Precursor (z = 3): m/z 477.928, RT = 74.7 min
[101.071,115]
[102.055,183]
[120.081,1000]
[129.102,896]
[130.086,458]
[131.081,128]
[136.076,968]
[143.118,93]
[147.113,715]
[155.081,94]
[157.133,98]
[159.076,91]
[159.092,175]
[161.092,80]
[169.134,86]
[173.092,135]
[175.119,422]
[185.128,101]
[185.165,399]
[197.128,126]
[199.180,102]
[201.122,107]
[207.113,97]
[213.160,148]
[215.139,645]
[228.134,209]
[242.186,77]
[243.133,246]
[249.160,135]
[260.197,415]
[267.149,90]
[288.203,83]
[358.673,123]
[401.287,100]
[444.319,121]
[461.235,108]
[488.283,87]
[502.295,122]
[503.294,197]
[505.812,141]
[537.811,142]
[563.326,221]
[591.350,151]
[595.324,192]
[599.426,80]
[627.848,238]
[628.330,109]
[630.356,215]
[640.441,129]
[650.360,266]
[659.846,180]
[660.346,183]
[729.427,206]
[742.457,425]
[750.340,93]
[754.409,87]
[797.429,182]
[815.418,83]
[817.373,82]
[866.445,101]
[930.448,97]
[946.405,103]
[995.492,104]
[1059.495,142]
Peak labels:
- 147.113: y1
- 260.197: y2
- 444.319: y4
- 640.441: y6
- 537.811: y9^2
- 595.324: y10^2
- 659.846: y11^2
- 243.133: b2
- 1059.495: b9
- 129.102: y1-H2O
- 130.086: y1-NH3
- 242.186: y2-H2O
- 505.812: y9-CH4SO^2
- 563.326: y10-CH4SO^2
- 627.848: y11-CH4SO^2
- 995.492: b9-CH4SO
- 215.139: a2
- 102.055: immonium E
- 660.346: y11^2 isotope
Suggested sequence: LEDMRM[Oxidation]PVALLK - 0.50; else LEDM[Oxidation]RMPVALLK - 0.50
The site of the modification is ambiguous.
Measured neutral mass: 1430.762 Da

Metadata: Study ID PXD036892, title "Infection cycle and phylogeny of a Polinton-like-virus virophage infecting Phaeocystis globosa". Cleavage enzyme: trypsin. Tandem mass spectra were obtained by HCD.